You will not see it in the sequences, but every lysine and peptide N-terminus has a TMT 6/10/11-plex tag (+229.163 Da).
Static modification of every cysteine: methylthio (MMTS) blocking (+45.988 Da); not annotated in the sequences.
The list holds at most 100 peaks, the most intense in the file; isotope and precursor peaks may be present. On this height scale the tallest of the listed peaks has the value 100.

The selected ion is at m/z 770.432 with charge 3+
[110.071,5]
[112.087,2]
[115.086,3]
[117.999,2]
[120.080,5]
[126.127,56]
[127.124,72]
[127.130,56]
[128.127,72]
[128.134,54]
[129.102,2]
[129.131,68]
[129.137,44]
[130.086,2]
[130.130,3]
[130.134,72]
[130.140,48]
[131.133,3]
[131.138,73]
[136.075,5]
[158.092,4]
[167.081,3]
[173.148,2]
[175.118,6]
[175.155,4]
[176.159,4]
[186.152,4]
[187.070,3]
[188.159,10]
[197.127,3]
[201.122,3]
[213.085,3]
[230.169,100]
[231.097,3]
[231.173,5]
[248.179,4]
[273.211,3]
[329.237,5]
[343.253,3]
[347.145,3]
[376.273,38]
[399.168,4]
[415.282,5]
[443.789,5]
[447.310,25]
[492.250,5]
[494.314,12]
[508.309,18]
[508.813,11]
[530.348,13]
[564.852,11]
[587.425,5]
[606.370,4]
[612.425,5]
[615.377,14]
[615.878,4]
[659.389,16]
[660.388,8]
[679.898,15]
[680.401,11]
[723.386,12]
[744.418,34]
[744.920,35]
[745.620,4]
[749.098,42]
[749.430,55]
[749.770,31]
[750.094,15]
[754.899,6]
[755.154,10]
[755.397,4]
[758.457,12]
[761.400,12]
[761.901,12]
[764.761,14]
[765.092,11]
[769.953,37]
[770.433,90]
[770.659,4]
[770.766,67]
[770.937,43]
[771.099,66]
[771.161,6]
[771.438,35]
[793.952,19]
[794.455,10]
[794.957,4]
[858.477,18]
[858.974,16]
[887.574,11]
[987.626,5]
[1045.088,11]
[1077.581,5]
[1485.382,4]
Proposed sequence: KLEGELTEEVEM[Oxidation]AK - high
Mods: oxidation on M12; Molecular formula: C92[13C]12H176N19[15N]3O33S; Calculated mass: 2308.2804 Da; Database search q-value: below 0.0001; Residues whose order the peaks leave open: L2-E3
Annotated peaks: 126.127 = tag reporter, 127.124 = tag reporter, 127.130 = tag reporter, 128.127 = tag reporter, 128.134 = tag reporter, 129.131 = tag reporter, 129.137 = tag reporter, 130.130 = tag reporter, 130.134 = tag reporter, 130.140 = tag reporter, 131.133 = tag reporter, 131.138 = tag reporter, 230.169 = cleaved tag, 231.173 = cleaved tag isotope, 376.273 = y1, 415.282 = b3^2, 443.789 = b4^2, 447.310 = y2, 508.309 = b5^2, 508.813 = b5^2 isotope, 530.348 = y3-64, 564.852 = b6^2, 587.425 = b1, 606.370 = b7-18^2, 615.377 = b7^2, 615.878 = b7^2 isotope, 659.389 = y4-64, 660.388 = y4-64 isotope, 679.898 = b8^2, 680.401 = b8^2 isotope, 723.386 = y4, 744.418 = b9^2, 744.920 = b9^2 isotope, 749.098 = p-64^3, 749.430 = p-64^3 isotope, 749.770 = p-64^3 2nd isotope, 758.457 = y5-64, 764.761 = p-17^3, 765.092 = p-17^3 isotope, 770.433 = p^3, 770.766 = p^3 isotope, 771.099 = p^3 2nd isotope, 771.438 = p^3 3rd isotope, 793.952 = b10^2, 794.455 = b10^2 isotope, 794.957 = b10^2 2nd isotope, 858.477 = b11^2, 858.974 = b11^2 isotope

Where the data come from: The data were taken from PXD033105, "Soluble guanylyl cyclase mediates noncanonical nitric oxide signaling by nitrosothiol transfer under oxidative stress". Species in the dataset: Mus musculus and Rattus norvegicus. Proteins digested with trypsin, TMT 10-plex labelled, pooled, high-pH RP fractionated; biotinylated (formerly S-nitrosated) peptides enriched by avidin affinity; nano-LC C18 on Orbitrap, data-dependent CID MS/MS. Protein cleavage by trypsin. Analysis was carried out on Q Exactive HF.